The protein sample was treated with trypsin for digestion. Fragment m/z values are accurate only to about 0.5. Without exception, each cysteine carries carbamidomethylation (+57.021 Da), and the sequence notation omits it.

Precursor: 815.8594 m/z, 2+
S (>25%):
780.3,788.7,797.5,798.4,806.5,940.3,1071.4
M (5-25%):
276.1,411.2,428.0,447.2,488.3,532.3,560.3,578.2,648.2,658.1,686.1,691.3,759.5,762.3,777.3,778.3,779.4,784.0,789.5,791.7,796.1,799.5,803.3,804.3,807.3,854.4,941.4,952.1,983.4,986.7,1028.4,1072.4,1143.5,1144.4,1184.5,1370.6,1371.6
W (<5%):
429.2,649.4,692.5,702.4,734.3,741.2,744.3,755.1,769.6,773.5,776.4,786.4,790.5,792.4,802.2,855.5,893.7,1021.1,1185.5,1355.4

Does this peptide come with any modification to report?
Yes, as follows: oxidation on M2.

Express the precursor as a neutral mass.
Subtract 1.00728 from the m/z and multiply the result by 2: 1629.704 Da.

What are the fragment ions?
y2 (276.1) | b3 (447.2) | y4 (488.3) | a4 (532.3) | b4 (560.3) | y5 (648.2) | y5 isotope (649.4) | b5 (691.3) | b5 isotope (692.5) | y6 (777.3) | y6 isotope (778.3) | parent-H2O++ (806.5) | b6 (854.4) | b6 isotope (855.5) | y7 (940.3) | y7 isotope (941.4) | b7 (983.4) | y8 (1071.4) | y8 isotope (1072.4) | b8 (1143.5) | b8 isotope (1144.4) | y9 (1184.5) | y9 isotope (1185.5) | b10 (1355.4) | y10 (1370.6) | y10 isotope (1371.6)

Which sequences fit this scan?
IM(ox)WLMYECPDTR
Probability: 0.99

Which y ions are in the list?
y2, y4, y5, y6, y7, y8, y9 and y10.

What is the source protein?
alcohol dehydrogenase (adhE, Q1RS84), residues 628 to 639; it is shared, with other genes numbering 2.

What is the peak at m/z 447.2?
At m/z 447.2: b3, corresponding to the first 3 residues (IMW), charge 1+.

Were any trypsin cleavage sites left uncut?
None present.